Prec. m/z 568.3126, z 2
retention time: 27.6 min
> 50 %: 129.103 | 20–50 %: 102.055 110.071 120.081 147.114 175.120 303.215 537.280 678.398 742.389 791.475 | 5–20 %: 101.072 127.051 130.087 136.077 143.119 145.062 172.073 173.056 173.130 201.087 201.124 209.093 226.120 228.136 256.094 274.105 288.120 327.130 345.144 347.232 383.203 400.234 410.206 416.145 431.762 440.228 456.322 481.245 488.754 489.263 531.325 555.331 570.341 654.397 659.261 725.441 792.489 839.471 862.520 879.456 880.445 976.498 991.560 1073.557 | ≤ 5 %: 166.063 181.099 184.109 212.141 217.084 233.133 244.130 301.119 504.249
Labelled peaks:
* 175.12 = y1 +R
* 303.22 = y2 +K
* 531.33 = y4 +LD
* 678.40 = y5 +F
* 791.48 = y6 +I
* 862.52 = y7 +A
* 431.76 = y7 2+
* 991.56 = y8 +E
* 145.06 = b2 +GS
* 274.11 = b3 +E
* 345.14 = b4 +A
* 481.25 = b9 2+
* 400.23 = y3-H2O
* 127.05 = b2-H2O
* 256.09 = b3-H2O
* 327.13 = b4-H2O
* 288.12 = internal SEA
* 102.06 = E immonium
* 120.08 = F immonium
Leading candidate: GSEAIFLDKR
Posterior probability: 0.99
Modifications: none
Molecular formula: C50H82N14O16
Calculated mass: 1134.6033 Da
Precursor error: +6.4 ppm
Explained intensity: 38%
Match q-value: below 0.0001
Species: Saccharomyces cerevisiae

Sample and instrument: Material from Saccharomyces cerevisiae was analysed. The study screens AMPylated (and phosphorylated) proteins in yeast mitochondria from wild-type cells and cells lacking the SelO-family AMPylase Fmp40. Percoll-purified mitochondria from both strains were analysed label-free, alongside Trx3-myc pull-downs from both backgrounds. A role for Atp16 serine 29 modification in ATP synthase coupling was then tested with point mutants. Sample details: material: mitochondria; genotype: wild type; method: Orbitrap Exploris 480, DDA positive mode. Digestion was done with trypsin. Fragmentation mode: HCD.